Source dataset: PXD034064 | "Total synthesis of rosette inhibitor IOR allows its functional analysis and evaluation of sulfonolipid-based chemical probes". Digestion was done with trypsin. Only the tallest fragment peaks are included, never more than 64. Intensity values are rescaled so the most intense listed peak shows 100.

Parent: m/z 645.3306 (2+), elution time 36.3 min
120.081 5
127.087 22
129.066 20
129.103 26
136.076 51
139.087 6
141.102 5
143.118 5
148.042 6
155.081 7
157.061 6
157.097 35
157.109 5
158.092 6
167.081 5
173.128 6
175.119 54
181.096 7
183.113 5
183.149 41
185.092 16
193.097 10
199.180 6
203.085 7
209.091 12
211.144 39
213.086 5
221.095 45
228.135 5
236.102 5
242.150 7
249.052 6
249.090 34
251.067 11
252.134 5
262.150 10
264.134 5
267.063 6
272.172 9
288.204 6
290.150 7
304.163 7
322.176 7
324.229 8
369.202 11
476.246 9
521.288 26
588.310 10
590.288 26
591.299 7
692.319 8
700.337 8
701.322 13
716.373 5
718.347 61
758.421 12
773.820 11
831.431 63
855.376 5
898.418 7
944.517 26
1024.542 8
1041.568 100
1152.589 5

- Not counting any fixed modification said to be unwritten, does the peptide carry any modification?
  Yes. Mods: oxidation on M1.

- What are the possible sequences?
  1. M(+15.99)TPLIQNTAER (confidence 99%)

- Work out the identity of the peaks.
  1041.57	y9
831.43	y7
718.35	y6
175.12	y1
221.10	a2
183.15	int PL-CO
211.14	int PL
249.09	b2
521.29	y9^2+
590.29	y5
944.52	y8
185.09	b2-CH4SO
701.32	y6-NH3
476.25	y4
324.23	int PLI
700.34	y6-H2O
1024.54	y9-NH3
304.16	y2
242.15	int IQ
158.09	y1-NH3
157.11	y1-H2O

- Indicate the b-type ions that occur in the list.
  b2.

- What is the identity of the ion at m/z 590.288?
  The signal at m/z 590.288 corresponds to y5, namely the last 5 residues (NTAER), charge 1+.

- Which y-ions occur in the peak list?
  y1, y2, y4, y5, y6, y7, y8 and y9.